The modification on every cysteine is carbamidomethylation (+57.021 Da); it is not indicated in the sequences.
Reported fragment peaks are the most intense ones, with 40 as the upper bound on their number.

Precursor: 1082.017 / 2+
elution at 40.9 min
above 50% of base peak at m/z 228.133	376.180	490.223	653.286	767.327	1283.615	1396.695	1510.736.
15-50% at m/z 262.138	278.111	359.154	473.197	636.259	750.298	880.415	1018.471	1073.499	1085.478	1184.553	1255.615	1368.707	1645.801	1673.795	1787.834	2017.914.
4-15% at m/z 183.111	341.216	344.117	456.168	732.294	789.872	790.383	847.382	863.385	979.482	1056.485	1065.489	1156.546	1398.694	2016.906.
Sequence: LNLEDNDRDVVINYNNDK (99%)
Modified residues: none
Theoretical neutral mass: 2162.0240 Da
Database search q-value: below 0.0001
Source protein: Uncharacterized protein (PHATRDRAFT_49286, B7GA37)
Species: Phaeodactylum tricornutum
Neutral mass: 2162.019 Da
Order taken from the database: L1-N2, N6-D9
Peaks accounted for: b2 228.133, y2 262.138, int(NY) 278.111, b3 341.216, int(NND) 344.117, y3-NH3 359.154, y3 376.180, y4-NH3 473.197, y4 490.223, y5-NH3 636.259, y5 653.286, y6-NH3 750.298, y6 767.327, y13²⁺ 789.872, y14²⁺ 847.382, y7-NH3 863.385, y7 880.415, y8 979.482, precursor-NH3²⁺ 1073.499, b9 1085.478, a10 1156.546, b10 1184.553, a11 1255.615, b11 1283.615, a12 1368.707, b12 1396.695, b13 1510.736, a14 1645.801, b14 1673.795, b15 1787.834, b17 2016.906

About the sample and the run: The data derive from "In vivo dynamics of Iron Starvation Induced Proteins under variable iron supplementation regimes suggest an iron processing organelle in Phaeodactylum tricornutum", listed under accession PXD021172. The origin of the sample is Phaeodactylum tricornutum. Sample details: material: cells. The protease used was trypsin. The data come from Q Exactive Plus.